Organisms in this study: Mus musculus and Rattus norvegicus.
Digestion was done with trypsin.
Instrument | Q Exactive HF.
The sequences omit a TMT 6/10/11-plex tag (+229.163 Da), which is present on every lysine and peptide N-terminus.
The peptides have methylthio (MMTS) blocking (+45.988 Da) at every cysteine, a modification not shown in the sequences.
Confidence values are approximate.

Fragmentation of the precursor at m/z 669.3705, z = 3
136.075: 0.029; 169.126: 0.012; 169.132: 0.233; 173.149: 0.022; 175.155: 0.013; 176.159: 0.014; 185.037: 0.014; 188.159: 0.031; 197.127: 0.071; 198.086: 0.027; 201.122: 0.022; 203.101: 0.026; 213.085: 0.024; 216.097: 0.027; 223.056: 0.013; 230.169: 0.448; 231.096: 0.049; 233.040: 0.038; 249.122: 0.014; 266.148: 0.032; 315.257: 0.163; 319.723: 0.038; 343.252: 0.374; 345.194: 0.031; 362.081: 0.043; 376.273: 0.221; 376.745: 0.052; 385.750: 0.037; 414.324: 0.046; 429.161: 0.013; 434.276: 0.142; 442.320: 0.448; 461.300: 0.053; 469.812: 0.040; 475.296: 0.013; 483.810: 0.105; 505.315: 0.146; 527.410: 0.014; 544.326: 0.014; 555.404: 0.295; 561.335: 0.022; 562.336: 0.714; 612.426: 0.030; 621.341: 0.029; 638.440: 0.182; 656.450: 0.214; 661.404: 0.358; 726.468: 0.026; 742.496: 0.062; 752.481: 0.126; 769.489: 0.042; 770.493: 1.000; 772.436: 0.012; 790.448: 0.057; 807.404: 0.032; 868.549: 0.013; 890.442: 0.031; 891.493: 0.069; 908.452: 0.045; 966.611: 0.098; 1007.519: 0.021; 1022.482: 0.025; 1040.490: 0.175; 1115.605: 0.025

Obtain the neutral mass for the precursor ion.
2005.090 Da, where the mass equals 3 times (m/z − 1.00728).

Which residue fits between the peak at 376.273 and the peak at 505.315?
The interval measures 129.042 and matches glutamate (E), residue mass 129.043.

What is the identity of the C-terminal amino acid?
Lysine (K).

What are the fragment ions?
  169.132 internal PV-CO
  197.127 internal PV
  198.086 internal TN-H2O
  203.101 internal TE-CO
  213.085 internal TE-H2O
  216.097 internal TN
  230.169 cleaved tag
  231.096 internal TE
  315.257 a1
  343.252 b1
  376.273 y1
  414.324 a2
  442.320 b2
  505.315 y2
  527.410 a3
  544.326 y3-H2O
  555.404 b3
  562.336 y3
  638.440 b4-H2O
  656.450 b4
  661.404 y4
  742.496 a5
  752.481 b5-H2O
  770.493 b5
  772.436 y5-H2O
  790.448 y5
  891.493 y6
  966.611 b7
  1022.482 y7-H2O
  1040.490 y7
  1115.605 b8

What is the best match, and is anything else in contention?
IVLTNPVCTEVGEK
How sure: 99%

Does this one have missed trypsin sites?
None present.

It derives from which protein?
Eukaryotic translation initiation factor 2 subunit 3, X-linked (Eif2s3x, Q9Z0N1, Mus musculus), residues 427 to 440 (not unique: other genes encoding it, 3).

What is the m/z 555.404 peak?
m/z 555.404 = b3; the first 3 residues (IVL), charge 1+.